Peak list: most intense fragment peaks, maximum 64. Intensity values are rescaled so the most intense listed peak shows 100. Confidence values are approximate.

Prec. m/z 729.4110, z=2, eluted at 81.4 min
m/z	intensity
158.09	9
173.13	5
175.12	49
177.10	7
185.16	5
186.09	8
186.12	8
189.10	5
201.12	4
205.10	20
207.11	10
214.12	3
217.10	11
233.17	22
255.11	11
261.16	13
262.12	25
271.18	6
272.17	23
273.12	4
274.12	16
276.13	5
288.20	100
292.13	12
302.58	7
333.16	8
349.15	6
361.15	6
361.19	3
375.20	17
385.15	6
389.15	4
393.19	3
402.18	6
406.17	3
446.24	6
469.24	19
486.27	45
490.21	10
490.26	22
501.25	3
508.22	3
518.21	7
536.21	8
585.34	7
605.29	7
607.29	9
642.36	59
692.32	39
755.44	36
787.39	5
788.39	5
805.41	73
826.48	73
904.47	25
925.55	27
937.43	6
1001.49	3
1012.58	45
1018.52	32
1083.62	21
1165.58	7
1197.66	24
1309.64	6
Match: IFNASVALGVPVDR [99%]
Modified residues: none
Elemental formula: C66H108N18O19
Theoretical neutral mass: 1456.8038 Da
Precursor mass error: +2.5 ppm
Taxon: Cajanus cajan
Residues the ladder does not order: I1-F2, P11-D13
Fragment matches: [(826.48, "y(8)"), (642.36, "y(6)"), (175.12, "y(1)"), (486.27, "y(4)"), (1012.58, "y(10)"), (755.44, "y(7)"), (925.55, "y(9)"), (262.12, "internal FN"), (1197.66, "y(12)"), (233.17, "a(2)"), (1083.62, "y(11)"), (469.24, "y(4)-17"), (375.20, "b(3)"), (261.16, "b(2)"), (158.09, "y(1)-17"), (333.16, "internal FNA"), (186.09, "internal NA"), (585.34, "y(5)"), (446.24, "b(4)"), (273.12, "y(2)-17")]

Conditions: Sample species: Cajanus cajan. Protein digestion was performed with trypsin. Acquired on Q Exactive HF.